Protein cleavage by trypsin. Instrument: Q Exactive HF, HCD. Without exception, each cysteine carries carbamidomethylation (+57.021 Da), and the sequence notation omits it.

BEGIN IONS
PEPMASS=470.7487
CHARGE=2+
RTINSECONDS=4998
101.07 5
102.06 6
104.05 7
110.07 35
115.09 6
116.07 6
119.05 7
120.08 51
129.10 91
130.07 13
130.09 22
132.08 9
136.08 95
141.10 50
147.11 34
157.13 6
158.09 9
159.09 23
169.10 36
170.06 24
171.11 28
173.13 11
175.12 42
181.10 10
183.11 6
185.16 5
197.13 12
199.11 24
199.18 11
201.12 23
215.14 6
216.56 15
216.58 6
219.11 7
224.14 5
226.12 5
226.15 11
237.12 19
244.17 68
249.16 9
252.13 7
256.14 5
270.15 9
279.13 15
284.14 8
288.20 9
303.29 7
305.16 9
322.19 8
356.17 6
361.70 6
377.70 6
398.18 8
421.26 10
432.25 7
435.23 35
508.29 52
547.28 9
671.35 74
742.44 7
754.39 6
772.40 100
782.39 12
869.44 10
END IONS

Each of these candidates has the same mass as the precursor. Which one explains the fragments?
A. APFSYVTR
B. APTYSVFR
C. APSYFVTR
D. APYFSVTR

APTYSVFR, option B.

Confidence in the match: 99%
Assigned peaks:
772.40	y6
136.08	imm(Y)
671.35	y5
508.29	y4
120.08	imm(F)
141.10	a2
175.12	y1
169.10	b2
435.23	y7²⁺
171.11	internal-PT-CO
199.11	internal-PT
181.10	internal-PT-H2O
869.44	y7
421.26	y3
305.16	y2-NH3
158.09	y1-NH3
270.15	b3
322.19	y2
252.13	b3-H2O
754.39	y6-H2O
377.70	y6-H2O²⁺